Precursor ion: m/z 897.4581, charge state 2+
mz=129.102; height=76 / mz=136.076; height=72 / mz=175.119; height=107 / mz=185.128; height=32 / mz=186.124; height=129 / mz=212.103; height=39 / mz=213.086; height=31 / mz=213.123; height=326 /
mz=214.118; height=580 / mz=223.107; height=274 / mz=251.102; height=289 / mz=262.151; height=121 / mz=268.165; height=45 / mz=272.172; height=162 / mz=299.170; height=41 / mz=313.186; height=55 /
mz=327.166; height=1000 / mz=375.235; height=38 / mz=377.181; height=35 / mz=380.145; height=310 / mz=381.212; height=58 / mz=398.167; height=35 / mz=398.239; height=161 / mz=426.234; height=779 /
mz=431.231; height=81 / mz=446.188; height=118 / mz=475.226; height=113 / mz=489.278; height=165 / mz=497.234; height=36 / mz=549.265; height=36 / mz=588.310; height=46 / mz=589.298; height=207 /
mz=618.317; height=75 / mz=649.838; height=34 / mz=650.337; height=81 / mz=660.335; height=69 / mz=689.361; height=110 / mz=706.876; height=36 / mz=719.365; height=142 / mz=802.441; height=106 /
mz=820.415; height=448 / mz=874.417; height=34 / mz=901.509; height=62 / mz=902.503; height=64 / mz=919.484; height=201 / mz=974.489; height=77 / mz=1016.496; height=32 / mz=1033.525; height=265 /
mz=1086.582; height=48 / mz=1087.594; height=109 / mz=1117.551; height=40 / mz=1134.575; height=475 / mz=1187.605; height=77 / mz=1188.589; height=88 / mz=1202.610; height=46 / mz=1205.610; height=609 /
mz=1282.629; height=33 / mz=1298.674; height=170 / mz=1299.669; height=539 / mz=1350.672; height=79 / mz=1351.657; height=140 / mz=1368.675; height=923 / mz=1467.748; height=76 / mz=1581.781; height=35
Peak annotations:
175.12	y1 +R
262.15	y2 +S
375.24	y3 +L
489.28	y4 +N
618.32	y5 +E
719.37	y6 +T
820.42	y7 +T
919.48	y8 +V
1033.53	y9 +N
1134.58	y10 +T
1205.61	y11 +A
1368.68	y12 +Y
1467.75	y13 +V
1581.78	y14 +N
213.12	b2 +(ac)-AV
327.17	b3 +N
426.23	b4 +V
589.30	b5 +Y
660.34	b6 +A
974.49	b9 +TNV
1016.50	y9-NH3
1117.55	y10-NH3
1187.61	y11-H2O
1188.59	y11-NH3
1350.67	y12-H2O
1351.66	y12-NH3
185.13	a2
299.17	a3
398.24	a4
186.12	internal VN-CO
214.12	internal VN
313.19	internal VNV
377.18	internal NVY
446.19	internal TTEN
136.08	imm. Y
Top candidate: (ac)-AVNVYATNVTTENLSR (confidence 0.99)
PTMs: acetylation on the N-terminus | Monoisotopic mass: 1792.8955 Da | Share of listed intensity explained: 72% | Cleavages seen: 14 of 15 | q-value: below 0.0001 | Protein's organism: Nasonia vitripennis | Observed mass: 1792.902 Da

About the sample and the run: The sample under study is from Nasonia vitripennis. Proteomic profiling of heads, legs and testes of Nasonia vitripennis males across four successive pupal stages (white, red-eyed white, bicolor, black nymph), with a focus on testis differentiation. Each tissue and stage was sampled as three independent pools of 64 wasps. Cleaved with trypsin. The data come from Q Exactive HF.